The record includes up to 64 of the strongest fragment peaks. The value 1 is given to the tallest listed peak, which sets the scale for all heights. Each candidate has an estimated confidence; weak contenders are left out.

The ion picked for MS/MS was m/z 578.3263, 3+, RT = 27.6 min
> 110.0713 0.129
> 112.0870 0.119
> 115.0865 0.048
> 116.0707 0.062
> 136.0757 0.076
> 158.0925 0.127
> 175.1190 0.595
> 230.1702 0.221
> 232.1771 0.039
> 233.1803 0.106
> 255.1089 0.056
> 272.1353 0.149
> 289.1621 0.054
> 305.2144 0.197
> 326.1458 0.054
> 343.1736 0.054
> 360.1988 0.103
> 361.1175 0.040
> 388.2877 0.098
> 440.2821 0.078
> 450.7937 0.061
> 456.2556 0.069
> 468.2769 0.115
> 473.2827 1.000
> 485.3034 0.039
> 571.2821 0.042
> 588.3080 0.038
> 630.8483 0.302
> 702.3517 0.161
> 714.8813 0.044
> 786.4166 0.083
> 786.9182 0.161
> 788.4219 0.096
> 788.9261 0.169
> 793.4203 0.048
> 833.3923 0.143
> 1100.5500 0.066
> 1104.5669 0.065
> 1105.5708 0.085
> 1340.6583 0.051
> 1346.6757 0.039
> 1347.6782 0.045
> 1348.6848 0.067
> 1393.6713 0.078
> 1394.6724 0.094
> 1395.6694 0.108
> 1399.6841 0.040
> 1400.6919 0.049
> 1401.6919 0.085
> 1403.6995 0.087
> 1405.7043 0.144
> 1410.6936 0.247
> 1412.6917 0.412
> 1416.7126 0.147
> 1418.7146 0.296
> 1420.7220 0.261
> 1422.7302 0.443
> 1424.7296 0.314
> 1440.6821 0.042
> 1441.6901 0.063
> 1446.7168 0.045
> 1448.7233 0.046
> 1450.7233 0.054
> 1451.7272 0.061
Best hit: (+304.21)-YK(+304.21)MGGDIANR [high]
Elemental formula: C63[13C]14H127N17[15N]4O21S
Theoretical neutral mass: 1731.9587 Da
Precursor mass error: -1.0 ppm
Explained intensity: 41%
Fragment annotation:
m/z 473.2827: y4
m/z 175.1190: y1
m/z 630.8483: b6^2+
m/z 305.2144: intact tag
m/z 702.3517: y7
m/z 272.1353: y2-NH3
m/z 833.3923: y8
m/z 158.0925: y1-NH3
m/z 112.0870: imm(R-NH3)
m/z 468.2769: b1
m/z 360.1988: y3
m/z 440.2821: a1
m/z 136.0757: imm(Y)
m/z 456.2556: y4-NH3
m/z 450.7937: b2^2+
m/z 343.1736: y3-NH3
m/z 289.1621: y2
m/z 571.2821: y5-NH3
m/z 361.1175: int. MGGD
m/z 588.3080: y5

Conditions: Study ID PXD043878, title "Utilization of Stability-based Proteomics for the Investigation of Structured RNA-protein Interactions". Species of origin: Homo sapiens. The sample: strain: LNCaP; material: nuclear lysate. Digestion of the proteins employed trypsin. Fragment spectra were generated by HCD and measured on Orbitrap Exploris 480.